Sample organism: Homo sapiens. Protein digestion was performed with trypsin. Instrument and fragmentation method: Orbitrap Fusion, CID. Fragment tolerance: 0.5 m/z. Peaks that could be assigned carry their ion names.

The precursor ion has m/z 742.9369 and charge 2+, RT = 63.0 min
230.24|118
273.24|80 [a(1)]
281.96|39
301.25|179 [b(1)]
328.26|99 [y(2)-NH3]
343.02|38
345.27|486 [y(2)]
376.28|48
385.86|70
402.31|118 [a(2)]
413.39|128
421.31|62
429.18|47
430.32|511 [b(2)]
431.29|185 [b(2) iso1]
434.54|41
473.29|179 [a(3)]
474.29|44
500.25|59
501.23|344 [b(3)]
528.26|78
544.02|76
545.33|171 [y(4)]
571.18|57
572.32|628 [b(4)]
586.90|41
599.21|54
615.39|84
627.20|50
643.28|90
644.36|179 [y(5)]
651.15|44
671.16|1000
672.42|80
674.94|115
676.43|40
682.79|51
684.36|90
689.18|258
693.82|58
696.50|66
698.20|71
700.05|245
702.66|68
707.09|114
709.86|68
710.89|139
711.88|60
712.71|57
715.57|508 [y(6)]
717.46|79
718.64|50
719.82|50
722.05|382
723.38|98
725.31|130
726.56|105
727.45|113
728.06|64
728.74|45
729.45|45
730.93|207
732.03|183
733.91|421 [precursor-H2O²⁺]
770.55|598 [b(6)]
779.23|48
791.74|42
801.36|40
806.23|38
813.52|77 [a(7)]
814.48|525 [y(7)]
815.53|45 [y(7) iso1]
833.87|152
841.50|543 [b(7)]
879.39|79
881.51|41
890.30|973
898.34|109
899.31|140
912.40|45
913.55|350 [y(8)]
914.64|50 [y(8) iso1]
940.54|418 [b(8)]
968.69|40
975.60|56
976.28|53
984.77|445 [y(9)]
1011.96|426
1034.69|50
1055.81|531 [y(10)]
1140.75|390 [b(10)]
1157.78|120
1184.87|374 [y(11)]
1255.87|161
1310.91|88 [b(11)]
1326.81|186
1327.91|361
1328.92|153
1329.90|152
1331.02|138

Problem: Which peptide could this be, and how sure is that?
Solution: [TMT6plex]-AEAAVVAVAEK[Acetyl]R [0.99]

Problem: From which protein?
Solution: Selenoprotein H (SELENOH, Q8IZQ5), residues 10 to 21.

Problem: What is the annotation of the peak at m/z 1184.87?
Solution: At m/z 1184.87 the ion is y(11), which denotes the last 11 residues (EAAVVAVAEKR), charge 1+.

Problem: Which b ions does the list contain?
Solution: b1, b2, b3, b4, b6, b7, b8, b10 and b11.

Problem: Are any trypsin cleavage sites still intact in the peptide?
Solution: Missed sites: 0.